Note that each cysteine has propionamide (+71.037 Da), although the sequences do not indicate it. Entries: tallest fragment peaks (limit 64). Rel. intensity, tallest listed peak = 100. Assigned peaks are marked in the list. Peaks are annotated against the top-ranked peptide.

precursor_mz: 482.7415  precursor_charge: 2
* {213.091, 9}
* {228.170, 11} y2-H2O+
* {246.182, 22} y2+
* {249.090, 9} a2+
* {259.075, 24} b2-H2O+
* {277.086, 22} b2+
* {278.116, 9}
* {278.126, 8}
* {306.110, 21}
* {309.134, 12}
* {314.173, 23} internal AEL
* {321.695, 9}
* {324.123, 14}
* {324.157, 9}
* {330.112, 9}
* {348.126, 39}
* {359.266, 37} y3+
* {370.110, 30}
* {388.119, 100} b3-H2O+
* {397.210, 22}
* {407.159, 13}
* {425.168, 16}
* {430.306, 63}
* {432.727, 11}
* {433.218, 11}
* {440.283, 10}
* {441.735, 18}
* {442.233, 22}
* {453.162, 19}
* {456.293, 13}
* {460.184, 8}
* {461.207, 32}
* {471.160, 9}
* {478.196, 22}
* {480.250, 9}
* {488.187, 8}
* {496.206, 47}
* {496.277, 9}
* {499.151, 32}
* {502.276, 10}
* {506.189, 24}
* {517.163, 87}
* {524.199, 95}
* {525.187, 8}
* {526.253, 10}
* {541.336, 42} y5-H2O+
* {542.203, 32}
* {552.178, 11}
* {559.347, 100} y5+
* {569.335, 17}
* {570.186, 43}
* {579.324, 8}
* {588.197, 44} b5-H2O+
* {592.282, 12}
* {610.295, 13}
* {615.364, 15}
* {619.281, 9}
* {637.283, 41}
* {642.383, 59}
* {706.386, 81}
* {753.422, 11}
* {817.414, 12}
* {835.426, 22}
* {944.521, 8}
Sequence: M[Oxidation]EEAELVK (80%) or EM[Oxidation]EAELVK (15%)
The peaks leave doubt about the order of one residue pair.
Neutral mass: 963.468 Da

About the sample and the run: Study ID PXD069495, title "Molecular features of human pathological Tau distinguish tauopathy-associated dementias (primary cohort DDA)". Organism of origin: Homo sapiens. Sample details: material: cerebral cortex; clinical group: Alzheimer disease; extract: sarkosyl-insoluble fraction. The protein sample was treated with trypsin for digestion. Note that the instrument was timsTOF Pro.